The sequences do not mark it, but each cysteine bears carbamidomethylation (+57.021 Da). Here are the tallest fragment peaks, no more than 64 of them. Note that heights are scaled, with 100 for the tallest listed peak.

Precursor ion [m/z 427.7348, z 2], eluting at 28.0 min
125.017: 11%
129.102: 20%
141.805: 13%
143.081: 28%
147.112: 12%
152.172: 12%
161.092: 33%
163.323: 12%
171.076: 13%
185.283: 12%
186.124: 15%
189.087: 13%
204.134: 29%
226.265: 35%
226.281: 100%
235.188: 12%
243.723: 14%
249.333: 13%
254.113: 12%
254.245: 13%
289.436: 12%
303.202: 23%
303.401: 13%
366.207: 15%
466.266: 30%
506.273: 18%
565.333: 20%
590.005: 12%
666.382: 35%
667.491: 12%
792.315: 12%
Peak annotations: y1 +K at 147.112 | y2 +G at 204.134 | y3 +V at 303.202 | y4 +Y at 466.266 | y5 +V at 565.333 | y6 +T at 666.382 | b2 +ST at 189.087 | y1-H2O at 129.102 | y2-H2O at 186.124 | b2-H2O at 171.076 | a2 at 161.092
Assignment: STTVYVGK
Match confidence: very high
Competing matches: nothing close
Modified residues: none; Precursor error: +0.6 ppm; Explained intensity: 39%; Bonds covered: 6 of 7; Species: Chlamydomonas reinhardtii; Order not fixed by the main ion series: S1-T2

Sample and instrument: Species in the dataset: Synechocystis sp. PCC 6803 and Chlamydomonas reinhardtii. Sample conditions: extract: co-immunoprecipitation eluate, in-gel trypsin digest. Peptides were generated by digestion with trypsin. Fragmentation = HCD.